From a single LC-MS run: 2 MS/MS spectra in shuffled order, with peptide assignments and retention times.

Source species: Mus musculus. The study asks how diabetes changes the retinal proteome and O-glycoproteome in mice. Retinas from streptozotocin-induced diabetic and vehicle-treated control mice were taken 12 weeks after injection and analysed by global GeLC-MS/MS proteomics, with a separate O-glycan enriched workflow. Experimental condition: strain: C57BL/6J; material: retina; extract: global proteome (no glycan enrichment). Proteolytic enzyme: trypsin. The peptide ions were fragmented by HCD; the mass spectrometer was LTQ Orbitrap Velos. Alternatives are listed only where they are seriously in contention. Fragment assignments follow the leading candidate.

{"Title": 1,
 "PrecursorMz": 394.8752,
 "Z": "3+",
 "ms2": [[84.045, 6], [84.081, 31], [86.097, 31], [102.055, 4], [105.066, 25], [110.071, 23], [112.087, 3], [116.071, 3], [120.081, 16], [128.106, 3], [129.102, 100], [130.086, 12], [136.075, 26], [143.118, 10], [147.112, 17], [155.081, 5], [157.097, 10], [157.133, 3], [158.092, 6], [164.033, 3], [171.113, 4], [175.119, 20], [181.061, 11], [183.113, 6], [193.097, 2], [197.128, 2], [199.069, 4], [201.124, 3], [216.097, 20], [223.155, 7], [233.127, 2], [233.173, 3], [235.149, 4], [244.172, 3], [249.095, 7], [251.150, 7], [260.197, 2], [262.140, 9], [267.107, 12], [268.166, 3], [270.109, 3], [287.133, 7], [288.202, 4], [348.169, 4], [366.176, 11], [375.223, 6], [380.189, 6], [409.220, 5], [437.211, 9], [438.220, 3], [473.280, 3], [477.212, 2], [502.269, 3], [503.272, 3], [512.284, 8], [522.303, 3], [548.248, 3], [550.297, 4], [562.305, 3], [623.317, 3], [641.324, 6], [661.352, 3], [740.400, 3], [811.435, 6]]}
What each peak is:
84.045	imm. E-H2O
84.081	imm. K-NH3
86.097	imm. L/I
102.055	imm. E
110.071	imm. H
129.102	a2
130.086	y1-NH3
143.118	int AV-CO
147.112	y1
157.097	b2
171.113	int AV
216.097	int SQ
223.155	int HI-CO
251.150	int HI
262.140	y2
267.107	int EH
287.133	int SQA
348.169	int VEH-H2O
366.176	int VEH
375.223	y3
512.284	y4
623.317	y5-H2O
641.324	y5
740.400	y6
811.435	y7
Likeliest peptide: GVSQAVEHIN(+0.98)K (99%)
Elution time: 14.8 minutes

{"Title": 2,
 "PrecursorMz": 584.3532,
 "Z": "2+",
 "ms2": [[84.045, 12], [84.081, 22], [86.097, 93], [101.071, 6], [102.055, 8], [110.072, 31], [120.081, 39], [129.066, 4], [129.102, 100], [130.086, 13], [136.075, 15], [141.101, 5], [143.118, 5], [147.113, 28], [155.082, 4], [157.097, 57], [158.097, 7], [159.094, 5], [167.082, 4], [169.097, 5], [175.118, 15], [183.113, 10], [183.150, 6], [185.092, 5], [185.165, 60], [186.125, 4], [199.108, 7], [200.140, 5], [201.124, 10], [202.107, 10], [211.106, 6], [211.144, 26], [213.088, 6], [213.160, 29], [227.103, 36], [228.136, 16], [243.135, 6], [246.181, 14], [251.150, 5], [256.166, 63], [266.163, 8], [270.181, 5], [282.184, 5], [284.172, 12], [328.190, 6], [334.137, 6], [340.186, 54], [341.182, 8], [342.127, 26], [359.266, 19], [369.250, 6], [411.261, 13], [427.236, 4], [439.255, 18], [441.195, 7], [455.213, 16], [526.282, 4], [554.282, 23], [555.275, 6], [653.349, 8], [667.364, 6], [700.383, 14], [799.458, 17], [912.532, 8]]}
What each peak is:
84.045	imm. E-H2O
84.081	imm. K-NH3
86.097	imm. L/I
102.055	imm. E
129.102	a2
130.086	y1-NH3
147.113	y1
157.097	b2
246.181	y2
256.166	b3
328.190	int LVD
340.186	int PEL
342.127	int DPE
359.266	y3
369.250	b4
439.255	int PELV
441.195	int VDPE
455.213	int DPEL
700.383	y6
799.458	y7
912.532	y8
Likeliest peptide: GVVLVDPELVK (99%)
Elution time: 28.5 minutes